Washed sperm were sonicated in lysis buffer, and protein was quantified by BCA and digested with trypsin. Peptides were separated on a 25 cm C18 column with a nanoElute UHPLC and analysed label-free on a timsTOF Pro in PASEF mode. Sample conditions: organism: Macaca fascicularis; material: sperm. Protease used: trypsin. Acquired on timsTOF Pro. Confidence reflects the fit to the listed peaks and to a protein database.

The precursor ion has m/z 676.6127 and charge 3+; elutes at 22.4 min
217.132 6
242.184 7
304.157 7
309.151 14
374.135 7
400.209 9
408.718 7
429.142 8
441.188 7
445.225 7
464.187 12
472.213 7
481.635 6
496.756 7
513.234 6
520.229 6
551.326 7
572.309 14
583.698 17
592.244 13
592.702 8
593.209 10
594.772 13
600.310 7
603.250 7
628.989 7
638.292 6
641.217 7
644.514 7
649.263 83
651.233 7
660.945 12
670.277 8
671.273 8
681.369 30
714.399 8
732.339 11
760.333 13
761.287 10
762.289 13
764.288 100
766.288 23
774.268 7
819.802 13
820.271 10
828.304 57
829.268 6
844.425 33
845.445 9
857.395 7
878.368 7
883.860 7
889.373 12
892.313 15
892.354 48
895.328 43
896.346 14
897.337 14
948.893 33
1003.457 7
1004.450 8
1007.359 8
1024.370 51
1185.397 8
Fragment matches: 304.157 = y(2)+; 464.187 = y(3)+; 592.244 = y(4)+; 649.263 = y(5)+; 764.288 = y(6)+; 895.328 = y(7)+; 1024.370 = y(8)+; 592.702 = y(9)++; 828.304 = y(13)++; 892.354 = y(14)++; 948.893 = y(15)++; 681.369 = b(6)+; 844.425 = b(7)+; 1004.450 = b(8)+; 374.135 = y(6)-NH3++; 583.698 = y(9)-H2O++; 217.132 = a(2)+; 242.184 = int(LK); 309.151 = int(PPN); 472.213 = int(PPNY); 761.287 = int(PPNYC(+57.02)E); 593.209 = y(9)++ isotope
Match: MLKPPNYC(+57.02)EMDGQC(+57.02)ER 0.99
Mods: carbamidomethylation on C8 and carbamidomethylation on C14 | Elemental formula: C82H130N24O28S4 | Theoretical neutral mass: 2026.8369 Da | Precursor error: -10.2 ppm | Precursor neutral mass: 2026.816 Da | Cleavage: one end was not made by the enzyme